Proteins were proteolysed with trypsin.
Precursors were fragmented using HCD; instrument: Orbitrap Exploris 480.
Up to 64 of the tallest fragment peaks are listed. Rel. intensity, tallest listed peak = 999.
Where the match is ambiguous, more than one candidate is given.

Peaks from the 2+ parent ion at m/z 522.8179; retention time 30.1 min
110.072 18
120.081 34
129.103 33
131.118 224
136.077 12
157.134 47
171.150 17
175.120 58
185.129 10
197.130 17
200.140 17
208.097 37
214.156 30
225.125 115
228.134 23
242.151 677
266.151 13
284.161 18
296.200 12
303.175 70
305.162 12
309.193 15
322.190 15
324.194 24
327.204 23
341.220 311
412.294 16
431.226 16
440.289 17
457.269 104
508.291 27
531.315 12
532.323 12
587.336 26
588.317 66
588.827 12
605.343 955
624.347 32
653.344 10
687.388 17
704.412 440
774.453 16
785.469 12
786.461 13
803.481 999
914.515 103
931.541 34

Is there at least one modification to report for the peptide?
No, none to report.

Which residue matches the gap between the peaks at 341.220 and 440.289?
Gap 99.069: valine (V), residue mass 99.068.

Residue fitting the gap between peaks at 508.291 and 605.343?
With a residue mass of 97.053, proline (P) matches the gap of 97.052.

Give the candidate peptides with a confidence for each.
LQVVPSVFR 0.99

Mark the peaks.
120.08 (Imm-F), 175.12 (y1), 197.13 (internal VP), 200.14 (internal QV-CO), 214.16 (a2), 225.13 (b2-NH3), 228.13 (internal QV), 242.15 (b2), 266.15 (internal VPS-H2O), 284.16 (internal VPS), 296.20 (internal VVP), 303.18 (y5^2), 305.16 (y2-NH3), 322.19 (y2), 324.19 (b3-NH3), 327.20 (internal QVV), 341.22 (b3), 412.29 (a4), 440.29 (b4), 457.27 (y8-H2O^2), 508.29 (y4), 587.34 (y5-H2O), 588.32 (y5-NH3), 605.34 (y5), 687.39 (y6-NH3), 704.41 (y6), 785.47 (y7-H2O), 786.46 (y7-NH3), 803.48 (y7), 914.52 (y8-NH3), 931.54 (y8)

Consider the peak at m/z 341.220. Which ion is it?
At m/z 341.220: b3, corresponding to the first 3 residues (LQV), charge 1+.

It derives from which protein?
Formate acetyltransferase, putative (DVU_2272, Q729S7, Nitratidesulfovibrio vulgaris), residues 542 to 550.

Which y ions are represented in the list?
y1, y2, y4, y5, y6, y7 and y8.

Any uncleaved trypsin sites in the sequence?
None.